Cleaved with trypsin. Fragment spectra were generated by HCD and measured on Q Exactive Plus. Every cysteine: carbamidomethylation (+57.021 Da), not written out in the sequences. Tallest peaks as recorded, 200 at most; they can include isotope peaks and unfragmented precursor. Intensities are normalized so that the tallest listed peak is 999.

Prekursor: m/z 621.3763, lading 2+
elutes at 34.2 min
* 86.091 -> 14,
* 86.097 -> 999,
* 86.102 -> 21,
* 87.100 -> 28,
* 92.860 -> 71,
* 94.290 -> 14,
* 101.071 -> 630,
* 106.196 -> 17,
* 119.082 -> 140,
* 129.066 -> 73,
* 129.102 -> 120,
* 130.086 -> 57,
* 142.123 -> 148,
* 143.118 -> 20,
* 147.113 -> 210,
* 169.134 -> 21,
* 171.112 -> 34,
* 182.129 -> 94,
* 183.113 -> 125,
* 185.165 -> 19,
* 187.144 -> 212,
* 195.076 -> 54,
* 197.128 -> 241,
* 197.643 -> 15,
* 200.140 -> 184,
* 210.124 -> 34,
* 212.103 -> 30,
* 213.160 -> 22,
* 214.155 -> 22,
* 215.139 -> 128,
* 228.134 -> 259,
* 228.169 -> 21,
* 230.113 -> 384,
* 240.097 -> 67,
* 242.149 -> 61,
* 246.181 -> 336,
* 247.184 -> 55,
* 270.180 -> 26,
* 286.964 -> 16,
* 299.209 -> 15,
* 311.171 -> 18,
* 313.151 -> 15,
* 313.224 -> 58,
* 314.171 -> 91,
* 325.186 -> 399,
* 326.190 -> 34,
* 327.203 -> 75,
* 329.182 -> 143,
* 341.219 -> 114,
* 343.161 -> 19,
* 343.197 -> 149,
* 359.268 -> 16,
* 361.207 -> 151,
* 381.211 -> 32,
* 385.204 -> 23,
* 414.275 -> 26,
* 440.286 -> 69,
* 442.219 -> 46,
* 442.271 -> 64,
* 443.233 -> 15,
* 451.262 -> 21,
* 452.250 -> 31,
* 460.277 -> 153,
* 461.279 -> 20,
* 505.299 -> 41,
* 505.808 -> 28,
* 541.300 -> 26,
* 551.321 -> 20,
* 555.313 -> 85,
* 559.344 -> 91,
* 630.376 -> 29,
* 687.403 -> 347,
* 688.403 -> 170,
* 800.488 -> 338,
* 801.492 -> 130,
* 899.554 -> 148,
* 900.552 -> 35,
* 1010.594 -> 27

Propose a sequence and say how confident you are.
{"ITQVIGAVVDVK": "very high, 99%"}

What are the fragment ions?
86.097: immonium L/I; 87.100: immonium L/I 13C; 101.071: immonium Q; 129.066: internal-GA; 129.102: y1-H2O; 130.086: y1-NH3; 143.118: internal-IG-CO; 147.113: y1; 171.112: internal-IG; 185.165: internal-VI-CO; 187.144: a2; 197.128: b2-H2O; 200.140: internal-QV-CO; 212.103: internal-TQ-H2O; 213.160: internal-VI; 215.139: b2; 228.134: internal-QV; 228.169: y2-H2O; 230.113: internal-TQ; 242.149: internal-IGA; 246.181: y2; 247.184: y2 13C; 270.180: internal-VIG; 311.171: internal-TQV-H2O; 314.171: internal-VVD; 325.186: b3-H2O; 326.190: b3-H2O 13C; 327.203: internal-GAVV; 329.182: internal-TQV; 341.219: internal-QVI; 343.197: b3; 361.207: y3; 460.277: y4; 461.279: y4 13C; 559.344: y5; 630.376: y6; 687.403: y7; 688.403: y7 13C; 800.488: y8; 801.492: y8 13C; 899.554: y9; 900.552: y9 13C; 1010.594: y10-NH3